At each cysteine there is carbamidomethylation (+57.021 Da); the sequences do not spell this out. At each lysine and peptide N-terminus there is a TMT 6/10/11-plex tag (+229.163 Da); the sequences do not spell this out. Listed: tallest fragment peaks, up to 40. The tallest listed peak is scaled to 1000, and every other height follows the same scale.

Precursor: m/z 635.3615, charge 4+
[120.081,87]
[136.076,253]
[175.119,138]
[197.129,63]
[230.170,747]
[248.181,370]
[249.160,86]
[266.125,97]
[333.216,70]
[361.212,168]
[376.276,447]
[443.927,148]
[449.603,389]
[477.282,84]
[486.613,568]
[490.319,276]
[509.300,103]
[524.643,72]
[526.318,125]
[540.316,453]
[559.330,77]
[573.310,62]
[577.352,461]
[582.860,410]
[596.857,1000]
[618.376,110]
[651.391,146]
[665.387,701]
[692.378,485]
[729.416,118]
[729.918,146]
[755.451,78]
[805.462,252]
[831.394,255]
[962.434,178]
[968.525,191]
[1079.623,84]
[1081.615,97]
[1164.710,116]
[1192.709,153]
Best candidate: MPPRVPTAIHQLYLDSNK (99%)
Modified residues: only the fixed ones
Molecular formula: C109[13C]8H190N28[15N]2O30S
Calculated monoisotopic mass: 2537.4194 Da
Share of listed intensity explained: 72%
Bonds covered: 11 of 17
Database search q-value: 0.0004
Protein's organism: Homo sapiens
Measured neutral mass: 2537.417 Da
Residues whose order the peaks leave open: P2-A8
Peak assignments:
[120.081,87] <unassigned>
[136.076,253] <imm(Y)>
[175.119,138] <unassigned>
[197.129,63] <internal VP>
[230.170,747] <cleaved tag>
[248.181,370] <unassigned>
[249.160,86] <unassigned>
[266.125,97] <internal HQ>
[333.216,70] <a1>
[361.212,168] <b1>
[376.276,447] <y1>
[443.927,148] <b10^3+>
[449.603,389] <unassigned>
[477.282,84] <unassigned>
[486.613,568] <b11^3+>
[490.319,276] <y2>
[509.300,103] <unassigned>
[524.643,72] <unassigned>
[526.318,125] <unassigned>
[540.316,453] <b8^2+>
[559.330,77] <unassigned>
[573.310,62] <unassigned>
[577.352,461] <y3>
[582.860,410] <unassigned>
[596.857,1000] <b9^2+>
[618.376,110] <unassigned>
[651.391,146] <unassigned>
[665.387,701] <b10^2+>
[692.378,485] <y4>
[729.416,118] <b11^2+>
[729.918,146] <b11^2+ M+1>
[755.451,78] <unassigned>
[805.462,252] <y5>
[831.394,255] <unassigned>
[962.434,178] <unassigned>
[968.525,191] <y6>
[1079.623,84] <b8>
[1081.615,97] <y7>
[1164.710,116] <a9>
[1192.709,153] <b9>

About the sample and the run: Sample species: Homo sapiens. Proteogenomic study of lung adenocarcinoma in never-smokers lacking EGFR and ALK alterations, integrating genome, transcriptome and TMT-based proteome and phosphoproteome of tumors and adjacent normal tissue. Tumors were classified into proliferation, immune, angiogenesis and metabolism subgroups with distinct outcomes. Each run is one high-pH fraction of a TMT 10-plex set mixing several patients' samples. Recorded for this sample: material: lung tissue; clinical group: never-smoker lung adenocarcinoma without EGFR or ALK alteration; extract: tryptic peptides, high-pH reversed-phase fraction, global proteome; fraction: 18. Proteins were subjected to digestion with trypsin. Fragmentation was carried out by HCD, with Q Exactive as the instrument.